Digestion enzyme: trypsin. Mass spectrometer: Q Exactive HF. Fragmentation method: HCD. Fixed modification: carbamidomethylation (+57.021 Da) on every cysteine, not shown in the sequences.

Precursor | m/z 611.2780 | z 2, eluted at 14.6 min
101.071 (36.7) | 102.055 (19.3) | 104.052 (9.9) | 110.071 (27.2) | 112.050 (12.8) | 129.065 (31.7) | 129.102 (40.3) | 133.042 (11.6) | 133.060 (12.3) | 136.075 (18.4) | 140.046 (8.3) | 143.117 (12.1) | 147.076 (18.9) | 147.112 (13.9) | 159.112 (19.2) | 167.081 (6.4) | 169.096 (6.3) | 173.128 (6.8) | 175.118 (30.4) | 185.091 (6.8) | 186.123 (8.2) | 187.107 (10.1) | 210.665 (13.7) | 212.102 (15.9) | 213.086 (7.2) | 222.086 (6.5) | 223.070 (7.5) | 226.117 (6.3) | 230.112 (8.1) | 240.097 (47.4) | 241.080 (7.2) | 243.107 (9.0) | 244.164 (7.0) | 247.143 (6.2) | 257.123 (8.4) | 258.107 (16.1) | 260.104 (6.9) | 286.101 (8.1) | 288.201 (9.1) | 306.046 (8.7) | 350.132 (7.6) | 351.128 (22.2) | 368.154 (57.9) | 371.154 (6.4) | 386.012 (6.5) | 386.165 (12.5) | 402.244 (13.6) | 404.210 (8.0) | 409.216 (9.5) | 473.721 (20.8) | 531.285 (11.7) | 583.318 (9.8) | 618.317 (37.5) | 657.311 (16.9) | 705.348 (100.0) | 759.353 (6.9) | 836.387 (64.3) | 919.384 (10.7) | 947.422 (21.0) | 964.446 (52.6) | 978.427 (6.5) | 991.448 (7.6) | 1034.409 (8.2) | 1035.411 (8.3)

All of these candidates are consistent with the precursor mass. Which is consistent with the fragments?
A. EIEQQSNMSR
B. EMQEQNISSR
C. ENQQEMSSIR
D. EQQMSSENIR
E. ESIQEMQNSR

The answer is D. Matched b and y ions stand at 1 for A, 1 for B, 2 for C, 10 for D and 1 for E.

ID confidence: confident
Assigned peaks: 101.071 is Q immonium, 102.055 is a1+, 104.052 is M immonium, 175.118 is y1+, 230.112 is a2+, 240.097 is b2-H2O+, 241.080 is b2-NH3+, 257.123 is internal-QQ, 258.107 is b2+, 260.104 is internal-QM, 288.201 is y2+, 368.154 is b3-H2O+, 386.165 is b3+, 402.244 is y3+, 473.721 is y8-H2O++, 531.285 is y4+, 618.317 is y5+, 705.348 is y6+, 836.387 is y7+, 947.422 is y8-NH3+, 964.446 is y8+